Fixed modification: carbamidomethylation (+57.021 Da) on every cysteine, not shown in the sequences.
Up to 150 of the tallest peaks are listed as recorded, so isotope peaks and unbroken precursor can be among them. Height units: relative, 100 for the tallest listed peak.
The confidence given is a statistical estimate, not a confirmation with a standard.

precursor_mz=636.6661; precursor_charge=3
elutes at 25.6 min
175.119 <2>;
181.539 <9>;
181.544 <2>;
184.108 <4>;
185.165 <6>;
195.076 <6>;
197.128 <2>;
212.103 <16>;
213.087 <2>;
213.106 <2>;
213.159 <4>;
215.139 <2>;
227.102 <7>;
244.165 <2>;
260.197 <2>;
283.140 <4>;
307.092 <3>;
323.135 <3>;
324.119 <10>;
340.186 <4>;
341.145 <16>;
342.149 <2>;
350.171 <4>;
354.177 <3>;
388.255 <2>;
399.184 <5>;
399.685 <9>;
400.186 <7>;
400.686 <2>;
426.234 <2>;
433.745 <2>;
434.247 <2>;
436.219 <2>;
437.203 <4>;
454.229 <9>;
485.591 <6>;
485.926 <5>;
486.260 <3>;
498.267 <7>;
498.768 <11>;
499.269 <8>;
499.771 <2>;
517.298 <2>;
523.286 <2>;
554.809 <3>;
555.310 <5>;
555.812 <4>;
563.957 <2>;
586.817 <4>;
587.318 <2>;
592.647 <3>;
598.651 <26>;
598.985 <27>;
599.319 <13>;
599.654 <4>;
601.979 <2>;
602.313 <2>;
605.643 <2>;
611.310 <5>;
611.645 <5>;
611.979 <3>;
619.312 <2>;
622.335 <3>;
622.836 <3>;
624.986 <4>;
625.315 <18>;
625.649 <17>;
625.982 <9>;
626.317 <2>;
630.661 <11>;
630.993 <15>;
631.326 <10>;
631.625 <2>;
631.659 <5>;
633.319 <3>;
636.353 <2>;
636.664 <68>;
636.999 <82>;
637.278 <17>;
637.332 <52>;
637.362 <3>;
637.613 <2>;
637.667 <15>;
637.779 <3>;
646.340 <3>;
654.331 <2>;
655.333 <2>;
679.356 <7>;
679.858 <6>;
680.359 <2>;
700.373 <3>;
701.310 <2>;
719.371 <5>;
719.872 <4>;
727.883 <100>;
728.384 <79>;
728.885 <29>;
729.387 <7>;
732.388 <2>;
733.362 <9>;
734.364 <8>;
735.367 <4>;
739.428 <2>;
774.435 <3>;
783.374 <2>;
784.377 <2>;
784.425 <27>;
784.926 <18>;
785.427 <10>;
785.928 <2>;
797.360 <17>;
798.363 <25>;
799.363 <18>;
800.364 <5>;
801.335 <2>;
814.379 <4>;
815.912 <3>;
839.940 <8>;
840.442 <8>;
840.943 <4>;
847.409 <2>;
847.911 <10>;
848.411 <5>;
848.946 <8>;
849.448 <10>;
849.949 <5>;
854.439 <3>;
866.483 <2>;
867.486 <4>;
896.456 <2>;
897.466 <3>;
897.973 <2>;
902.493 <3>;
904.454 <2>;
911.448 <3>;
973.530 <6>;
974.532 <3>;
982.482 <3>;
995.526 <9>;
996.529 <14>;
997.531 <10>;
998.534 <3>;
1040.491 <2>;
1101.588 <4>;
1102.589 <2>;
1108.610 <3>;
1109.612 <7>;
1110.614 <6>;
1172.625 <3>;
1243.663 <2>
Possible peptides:
- NPELPNAAQAQKEEQLK | high
PTMs: none
Formula: C81H134N24O29
Calculated mass: 1906.9749 Da
Share of listed intensity explained: 65%
Backbone bonds with an ion: 15 of 16
Neutral mass: 1906.976 Da
Residues the ladder does not order: L16-K17
Fragment annotation:
| m/z | ion |
|---|---|
| 727.883 | y13²⁺ |
| 636.999 | parent³⁺ 13C |
| 728.384 | y13²⁺ 13C |
| 636.664 | parent³⁺ |
| 637.332 | parent³⁺ 13C2 |
| 728.885 | y13²⁺ 13C2 |
| 598.985 | y16³⁺ 13C |
| 784.425 | y14²⁺ |
| 598.651 | y16³⁺ |
| 784.926 | y14²⁺ 13C |
| 212.103 | b2 |
| 341.145 | b3 |
| 630.993 | parent-NH3³⁺ |
| 637.667 | parent³⁺ 13C3 |
| 599.319 | y16³⁺ 13C2 |
| 630.661 | parent-H2O³⁺ |
| 631.326 | parent-NH3³⁺ 13C |
| 785.427 | y14²⁺ 13C2 |
| 849.448 | y15²⁺ 13C |
| 324.119 | b3-NH3 |
| 454.229 | b4 |
| 840.442 | y15-H2O²⁺ 13C |
| 839.940 | y15-H2O²⁺ |
| 848.946 | y15²⁺ |
| 227.102 | internal PE |
| 679.356 | y12²⁺ |
| 729.387 | y13²⁺ 13C3 |
| 195.076 | b2-NH3 |
| 973.530 | y8 |
| 679.858 | y12²⁺ 13C |
| 849.949 | y15²⁺ 13C2 |
| 631.659 | parent-NH3³⁺ 13C2 |
| 719.371 | y13-NH3²⁺ |
| 719.872 | y13-NH3²⁺ 13C |
| 437.203 | b4-NH3 |
| 283.140 | internal PNA |
| 1101.588 | y9 |
| 184.108 | a2 |
| 586.817 | y10²⁺ |
| 340.186 | internal PEL |
| 840.943 | y15-H2O²⁺ 13C2 |
| 599.654 | y16³⁺ 13C3 |
| 622.335 | y11²⁺ |
| 774.435 | y6 |
| 1172.625 | y10 |
| 902.493 | y7 |
| 974.532 | y8 13C |
| 646.340 | y5 |
| 897.466 | y16²⁺ |
| 622.836 | y11²⁺ 13C |
| 323.135 | b3-H2O |
| 354.177 | internal PNAA |
| 1243.663 | y11 |
| 785.928 | y14²⁺ 13C3 |
| 388.255 | y3 |
| 213.106 | b2 13C |
| 1102.589 | y9 13C |
| 523.286 | y14³⁺ |
| 426.234 | a4 |
| 680.359 | y12²⁺ 13C2 |
| 342.149 | b3 13C |
| 260.197 | y2 |
| 517.298 | y4 |
| 587.318 | y10²⁺ 13C |
| 436.219 | b4-H2O |
| 897.973 | y16²⁺ 13C |
Likely also present: VLSRPNAQELPSM(ox)YQR/3 at m/z 635.66, with y1 175.119, b2 213.159, y6 797.360, b8 866.483, b9 995.526, b10 1108.610

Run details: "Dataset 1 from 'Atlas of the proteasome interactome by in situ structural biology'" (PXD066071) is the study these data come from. organism=Homo sapiens. Recorded for this sample: treatment: in situ SDA crosslinking with UV; fraction: SEC fraction 9. The proteins were cleaved with trypsin. The mass spectrometer used for acquisition was Orbitrap Eclipse.